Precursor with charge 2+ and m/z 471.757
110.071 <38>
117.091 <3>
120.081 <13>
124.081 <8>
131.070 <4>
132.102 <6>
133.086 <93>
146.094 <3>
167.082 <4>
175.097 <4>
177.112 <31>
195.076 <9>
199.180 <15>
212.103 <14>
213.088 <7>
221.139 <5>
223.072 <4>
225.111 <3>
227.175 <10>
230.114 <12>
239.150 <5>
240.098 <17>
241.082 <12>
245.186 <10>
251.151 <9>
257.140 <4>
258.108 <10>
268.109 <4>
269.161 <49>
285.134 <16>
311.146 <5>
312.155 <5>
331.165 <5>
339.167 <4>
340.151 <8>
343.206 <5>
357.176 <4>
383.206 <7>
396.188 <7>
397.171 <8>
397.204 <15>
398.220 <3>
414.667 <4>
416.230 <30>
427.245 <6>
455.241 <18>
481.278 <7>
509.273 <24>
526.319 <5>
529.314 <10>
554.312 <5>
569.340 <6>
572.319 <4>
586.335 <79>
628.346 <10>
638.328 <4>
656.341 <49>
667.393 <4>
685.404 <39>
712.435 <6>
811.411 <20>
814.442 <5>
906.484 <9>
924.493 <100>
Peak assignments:
ion	m/z
y1 +L	132.10
y2 +H	269.16
y3 +F	416.23
y4 +L	529.31
y5 +G	586.34
y6 +V	685.40
y6++	343.21
y7 +E	814.44
b2 +QE	258.11
b3 +V	357.18
b7	811.41
y2-H2O	251.15
y3-H2O	398.22
b2-H2O	240.10
b2-NH3	241.08
b3-H2O	339.17
b3-NH3	340.15
b4-H2O	396.19
b4-NH3	397.17
b5-H2O	509.27
b6-H2O	656.34
b7-H2O++	397.20
a2	230.11
internal-FH-CO	257.14
internal-FH	285.13
internal-GLFH	455.24
imm. H	110.07
imm. F	120.08
Top hit: QEVGLFHL
Confidence: 0.99
Molecular formula: C44H67N11O12
Calculated monoisotopic mass: 941.4971 Da
Share of listed intensity explained: 54%
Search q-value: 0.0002
From protein: DNA damage-binding protein 1 (DDB1, Q16531)
Residues: 993-1000

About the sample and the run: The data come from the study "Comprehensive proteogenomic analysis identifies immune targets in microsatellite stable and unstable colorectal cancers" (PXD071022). Source organism: Homo sapiens. Sample details: material: primary tumor tissue (large intestine); clinical group: colorectal adenocarcinoma; extract: HLA class I peptides (W6/32 immunoprecipitation). Was there a digestion step? No, the peptides were measured without protease treatment. Instrument: Orbitrap Ascend.